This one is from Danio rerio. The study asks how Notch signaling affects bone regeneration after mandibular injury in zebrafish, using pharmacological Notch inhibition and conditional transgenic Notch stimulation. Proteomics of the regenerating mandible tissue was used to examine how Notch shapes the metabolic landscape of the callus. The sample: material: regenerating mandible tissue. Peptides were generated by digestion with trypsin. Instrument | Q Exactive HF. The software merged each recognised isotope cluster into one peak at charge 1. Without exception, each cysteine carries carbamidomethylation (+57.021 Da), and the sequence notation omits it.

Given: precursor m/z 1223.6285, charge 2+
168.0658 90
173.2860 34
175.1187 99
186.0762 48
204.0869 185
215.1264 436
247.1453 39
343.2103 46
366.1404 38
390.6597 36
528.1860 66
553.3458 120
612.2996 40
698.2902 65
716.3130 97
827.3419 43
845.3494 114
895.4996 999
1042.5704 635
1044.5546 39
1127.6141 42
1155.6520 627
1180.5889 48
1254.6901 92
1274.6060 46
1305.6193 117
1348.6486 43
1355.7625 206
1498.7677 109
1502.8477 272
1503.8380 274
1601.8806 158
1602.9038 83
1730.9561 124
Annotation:
- y1, 175.1187
- y3, 343.2103
- y5, 553.3458
- y9, 895.4996
- y10, 1042.5704
- y11, 1155.6520
- y13, 1355.7625
- y14, 1502.8477
- y15, 1601.8806
- y16, 1730.9561
- b7, 716.3130
- b8, 845.3494
- b5-H2O, 528.1860
- b7-H2O, 698.2902
- b8-H2O, 827.3419
- int. VF, 247.1453
- y14 M+1, 1503.8380
Suggested sequence: EVDDSGLEVFTVLFPSGTPLPAR [fairly high]
Calculated monoisotopic mass: 2445.2428 Da; Mass error: -0.1 ppm; Share of listed intensity explained: 72%; Bonds covered: 10 of 22; Protein match: Heat shock 70 kDa protein 14 (hspa14, Q5RGE6); Taxon: Danio rerio; Precursor neutral mass: 2445.242 Da; Residues the ladder does not order: E1-L7, T11-V12, P15-T18, P19-L20, P21-A22